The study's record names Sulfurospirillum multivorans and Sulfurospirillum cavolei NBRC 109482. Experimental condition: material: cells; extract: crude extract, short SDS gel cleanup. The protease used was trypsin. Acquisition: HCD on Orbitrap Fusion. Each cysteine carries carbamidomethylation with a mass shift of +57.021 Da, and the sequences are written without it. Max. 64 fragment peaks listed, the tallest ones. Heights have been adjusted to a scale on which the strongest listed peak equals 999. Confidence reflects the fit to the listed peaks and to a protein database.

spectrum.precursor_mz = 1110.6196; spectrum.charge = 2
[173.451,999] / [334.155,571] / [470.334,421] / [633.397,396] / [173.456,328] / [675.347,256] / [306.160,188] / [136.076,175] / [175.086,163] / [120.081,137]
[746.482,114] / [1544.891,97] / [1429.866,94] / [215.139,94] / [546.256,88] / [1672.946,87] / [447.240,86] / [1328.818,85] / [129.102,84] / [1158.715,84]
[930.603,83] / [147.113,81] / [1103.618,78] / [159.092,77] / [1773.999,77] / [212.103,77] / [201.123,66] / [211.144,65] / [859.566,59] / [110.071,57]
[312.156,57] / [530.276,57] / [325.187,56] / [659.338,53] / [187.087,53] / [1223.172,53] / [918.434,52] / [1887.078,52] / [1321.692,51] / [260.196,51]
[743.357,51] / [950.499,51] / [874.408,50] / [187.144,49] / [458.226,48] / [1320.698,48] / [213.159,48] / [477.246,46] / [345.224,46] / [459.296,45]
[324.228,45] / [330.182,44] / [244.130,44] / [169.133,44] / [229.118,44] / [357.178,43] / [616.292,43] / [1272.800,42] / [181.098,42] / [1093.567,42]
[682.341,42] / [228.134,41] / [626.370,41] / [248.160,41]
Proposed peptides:
1) FWLTGADTGLDLALIYPLIK (99%)
Modifications: none
Molecular formula: C108H166N22O28
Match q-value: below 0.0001
Protein match: Glutamate--tRNA ligase (gltX1, A0AA86DXL7)
Position in protein: 364-383
Taxon: Sulfurospirillum multivorans
Neutral mass: 2219.225 Da
Order not shown by the fragments: F1-W2, G5-A6, G9-L10, D11-L12, P17-L18
Matched peaks: y1 +K 147.113 | y2 +I 260.196 | y4 +PL 470.334 | y5 +Y 633.397 | y6 +I 746.482 | y7 +L 859.566 | y8 +A 930.603 | y10 +DL 1158.715 | y12 +GL 1328.818 | y13 +T 1429.866 | y14 +D 1544.891 | y16 +GA 1672.946 | y17 +T 1773.999 | y18 +L 1887.078 | b2 +FW 334.155 | b3 +L 447.240 | y1-H2O 129.102 | b4-H2O 530.276 | b8-H2O 874.408 | a2 306.160 | internal LT-CO 187.144 | internal LD-CO 201.123 | internal PL 211.144 | internal LT 215.139 | internal LD 229.118 | internal PLI 324.228 | imm. F 120.081 | imm. Y 136.076 | imm. W 159.092